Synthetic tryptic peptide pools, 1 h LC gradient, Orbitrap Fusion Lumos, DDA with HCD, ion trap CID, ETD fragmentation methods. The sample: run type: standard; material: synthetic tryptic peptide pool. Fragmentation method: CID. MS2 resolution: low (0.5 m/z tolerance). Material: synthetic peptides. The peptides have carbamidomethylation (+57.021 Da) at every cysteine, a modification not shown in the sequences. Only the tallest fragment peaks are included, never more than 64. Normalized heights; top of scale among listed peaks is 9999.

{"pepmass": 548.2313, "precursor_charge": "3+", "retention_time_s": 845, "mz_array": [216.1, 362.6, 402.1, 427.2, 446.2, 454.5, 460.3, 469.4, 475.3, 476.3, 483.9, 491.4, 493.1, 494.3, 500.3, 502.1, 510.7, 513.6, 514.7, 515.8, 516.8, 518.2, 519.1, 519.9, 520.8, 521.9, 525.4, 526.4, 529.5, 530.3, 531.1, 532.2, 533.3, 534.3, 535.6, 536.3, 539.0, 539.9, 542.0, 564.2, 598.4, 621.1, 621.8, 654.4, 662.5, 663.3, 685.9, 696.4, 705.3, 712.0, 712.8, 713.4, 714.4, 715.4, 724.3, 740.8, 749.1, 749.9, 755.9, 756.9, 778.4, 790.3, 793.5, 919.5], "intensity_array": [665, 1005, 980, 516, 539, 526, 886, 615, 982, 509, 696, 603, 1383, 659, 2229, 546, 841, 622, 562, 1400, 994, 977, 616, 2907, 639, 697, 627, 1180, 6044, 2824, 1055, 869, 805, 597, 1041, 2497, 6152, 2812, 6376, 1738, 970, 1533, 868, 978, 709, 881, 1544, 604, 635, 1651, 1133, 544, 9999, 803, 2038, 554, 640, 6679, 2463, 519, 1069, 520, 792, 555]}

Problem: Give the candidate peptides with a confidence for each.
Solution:
1. SGAGEKPYECADCAK, 99%

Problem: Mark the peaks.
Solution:
- 216.1: b3
- 362.6: y6++
- 402.1: b5
- 427.2: y7++
- 460.3: b9++
- 475.3: y4-H2O
- 493.1: y4
- 564.2: y5
- 685.9: y11++
- 713.4: b13++
- 714.4: y12++
- 724.3: y6
- 749.1: b14++
- 749.9: y13++
- 778.4: y14++
- 790.3: b8
- 919.5: b9

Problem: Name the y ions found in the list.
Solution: y4, y5, y6, y7, y11, y12, y13 and y14.

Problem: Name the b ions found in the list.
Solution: b3, b5, b8, b9, b13 and b14.